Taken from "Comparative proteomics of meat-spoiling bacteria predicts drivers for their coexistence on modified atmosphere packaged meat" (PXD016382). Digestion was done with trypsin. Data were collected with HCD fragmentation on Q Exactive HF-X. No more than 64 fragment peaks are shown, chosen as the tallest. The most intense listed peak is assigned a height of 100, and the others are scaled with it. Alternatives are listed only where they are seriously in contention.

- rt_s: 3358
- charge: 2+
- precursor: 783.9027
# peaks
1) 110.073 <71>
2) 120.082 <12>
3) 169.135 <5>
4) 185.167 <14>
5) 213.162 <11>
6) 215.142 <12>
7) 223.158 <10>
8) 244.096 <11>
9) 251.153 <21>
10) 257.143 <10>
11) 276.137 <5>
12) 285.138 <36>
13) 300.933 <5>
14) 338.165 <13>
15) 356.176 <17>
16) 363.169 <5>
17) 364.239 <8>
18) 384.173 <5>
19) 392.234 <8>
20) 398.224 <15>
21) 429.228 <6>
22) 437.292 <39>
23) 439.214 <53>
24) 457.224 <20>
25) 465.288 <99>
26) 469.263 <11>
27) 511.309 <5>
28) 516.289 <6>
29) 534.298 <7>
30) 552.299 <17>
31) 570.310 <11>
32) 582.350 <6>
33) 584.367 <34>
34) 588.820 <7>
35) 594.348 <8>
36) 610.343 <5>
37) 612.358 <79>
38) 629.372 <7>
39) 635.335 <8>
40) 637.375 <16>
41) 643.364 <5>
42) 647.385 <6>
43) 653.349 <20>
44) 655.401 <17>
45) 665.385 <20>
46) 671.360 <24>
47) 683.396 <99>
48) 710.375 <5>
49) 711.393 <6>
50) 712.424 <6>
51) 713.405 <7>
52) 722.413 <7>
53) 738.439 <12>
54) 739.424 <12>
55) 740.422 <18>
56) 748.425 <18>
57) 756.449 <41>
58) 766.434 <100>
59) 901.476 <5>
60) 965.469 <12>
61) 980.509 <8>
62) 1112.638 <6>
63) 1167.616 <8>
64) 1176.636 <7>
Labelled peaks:
* 120.082 = immonium F
* 244.096 = b3
* 588.820 = y10++
* 710.375 = y5
* 980.509 = y8
* 1112.638 = y10-CH4SO
* 1176.636 = y10
Sequence: AGDFPVGNVIFM[Oxidation]QR (0.90)
Chemical formula: C70H107N19O20S; Mass error: +15.8 ppm; Source protein: VOC family protein (KII88_01870, A0AB35FXA3); Location: 35-48; Observed mass: 1565.791 Da; Stretches of unproven order: A1-D3, P5-V6, G7-V9, I10-R14